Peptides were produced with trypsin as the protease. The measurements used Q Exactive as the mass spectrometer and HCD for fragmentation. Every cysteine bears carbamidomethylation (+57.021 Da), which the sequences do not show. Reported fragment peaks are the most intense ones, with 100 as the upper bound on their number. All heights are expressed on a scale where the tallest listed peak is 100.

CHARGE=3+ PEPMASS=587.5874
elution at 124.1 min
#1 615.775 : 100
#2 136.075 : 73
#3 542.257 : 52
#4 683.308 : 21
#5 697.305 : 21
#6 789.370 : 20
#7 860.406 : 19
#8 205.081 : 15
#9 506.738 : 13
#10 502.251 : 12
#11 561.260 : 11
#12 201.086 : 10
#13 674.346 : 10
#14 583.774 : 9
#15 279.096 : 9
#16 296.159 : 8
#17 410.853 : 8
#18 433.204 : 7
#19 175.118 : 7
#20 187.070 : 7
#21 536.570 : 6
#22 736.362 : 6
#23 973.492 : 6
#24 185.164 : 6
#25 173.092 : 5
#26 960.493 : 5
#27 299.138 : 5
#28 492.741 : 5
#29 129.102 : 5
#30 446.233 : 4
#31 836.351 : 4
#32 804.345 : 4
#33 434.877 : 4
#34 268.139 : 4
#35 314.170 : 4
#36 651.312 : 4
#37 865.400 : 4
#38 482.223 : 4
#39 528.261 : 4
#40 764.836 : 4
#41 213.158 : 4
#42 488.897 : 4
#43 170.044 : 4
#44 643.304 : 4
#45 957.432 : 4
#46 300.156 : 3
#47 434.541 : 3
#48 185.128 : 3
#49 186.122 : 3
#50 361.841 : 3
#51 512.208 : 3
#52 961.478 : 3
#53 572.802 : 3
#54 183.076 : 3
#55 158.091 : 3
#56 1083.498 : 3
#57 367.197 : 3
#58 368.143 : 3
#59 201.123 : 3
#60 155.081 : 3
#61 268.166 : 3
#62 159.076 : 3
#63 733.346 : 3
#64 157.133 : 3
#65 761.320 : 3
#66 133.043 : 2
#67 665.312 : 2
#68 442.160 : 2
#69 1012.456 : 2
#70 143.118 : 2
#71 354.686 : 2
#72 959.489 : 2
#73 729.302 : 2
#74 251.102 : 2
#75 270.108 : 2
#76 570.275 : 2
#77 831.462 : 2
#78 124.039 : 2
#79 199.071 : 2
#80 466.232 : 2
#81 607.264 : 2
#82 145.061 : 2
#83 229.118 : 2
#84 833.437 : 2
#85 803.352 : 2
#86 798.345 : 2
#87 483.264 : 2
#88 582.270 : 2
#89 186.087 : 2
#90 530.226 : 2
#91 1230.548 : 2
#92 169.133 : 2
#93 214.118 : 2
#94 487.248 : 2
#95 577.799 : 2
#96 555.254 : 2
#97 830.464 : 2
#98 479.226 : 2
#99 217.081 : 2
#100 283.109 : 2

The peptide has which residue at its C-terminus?
A, that is, alanine.

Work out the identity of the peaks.
y2: 205.081
y3: 368.143
b2: 268.139
b4: 502.251
b5^2: 300.156
b6: 736.362
b7: 865.400
b7^2: 433.204
b8^2: 506.738
b9: 1083.498
b9^2: 542.257
b10: 1230.548
b10^2: 615.775
b11^2: 697.305
b13^2: 836.351
y2-H2O: 187.070
b5-NH3: 582.270
b10-NH3^2: 607.264
YD-CO internal: 251.102
YD internal: 279.096
YYD internal: 442.160
PHEFAM(+15.99) internal: 729.302
Imm-Y: 136.075

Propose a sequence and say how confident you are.
(-17.03)-QRPHPHEFAM(+15.99)YYDA
How sure: 99%
Another precursor seems to contribute: EALADLDEAAR [z=2] - y1 175.118, b2 201.086, b3 314.170, y4 446.233, y5 561.260, y6 674.346, y7 789.370, y8 860.406, y9 973.492